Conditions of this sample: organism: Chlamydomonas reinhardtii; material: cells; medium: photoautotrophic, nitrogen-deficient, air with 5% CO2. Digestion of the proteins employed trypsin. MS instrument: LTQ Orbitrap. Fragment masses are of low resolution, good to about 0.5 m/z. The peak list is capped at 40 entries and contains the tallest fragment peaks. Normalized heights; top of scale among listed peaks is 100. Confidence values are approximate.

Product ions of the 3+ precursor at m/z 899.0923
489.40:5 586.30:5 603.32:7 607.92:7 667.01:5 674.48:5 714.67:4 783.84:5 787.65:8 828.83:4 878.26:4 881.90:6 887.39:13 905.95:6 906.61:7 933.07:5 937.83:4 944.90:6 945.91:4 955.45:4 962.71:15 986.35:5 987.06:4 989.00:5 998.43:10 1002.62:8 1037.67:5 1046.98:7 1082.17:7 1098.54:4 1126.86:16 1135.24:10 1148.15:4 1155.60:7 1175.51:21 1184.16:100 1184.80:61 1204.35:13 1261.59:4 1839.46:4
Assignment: [Acetyl]-ASQPSIT[Phospho]AEQIDALM[Oxidation]DVLANSINR [50%]; else [Acetyl]-ASQPS[Phospho]ITAEQIDALM[Oxidation]DVLANSINR [40%]; else [Acetyl]-AS[Phospho]QPSITAEQIDALM[Oxidation]DVLANSINR [10%]
Precursor neutral mass: 2694.255 Da
Assignments, taking the likeliest candidate:
489.40,y4
586.30,y5-NH3
603.32,y5
667.01,y12^2+
674.48,y6
787.65,y7
878.26,b8
944.90,y17^2+
962.71,b18-H3PO4^2+
998.43,b19-H3PO4^2+
1002.62,b18-H2O^2+
1037.67,b10-H3PO4
1046.98,b19^2+
1098.54,b21-H3PO4^2+
1126.86,y20-H2O^2+
1135.24,y21-H3PO4^2+ or b10
1175.51,y21-H2O^2+ or y21-NH3^2+
1184.16,y21^2+
1204.35,b22^2+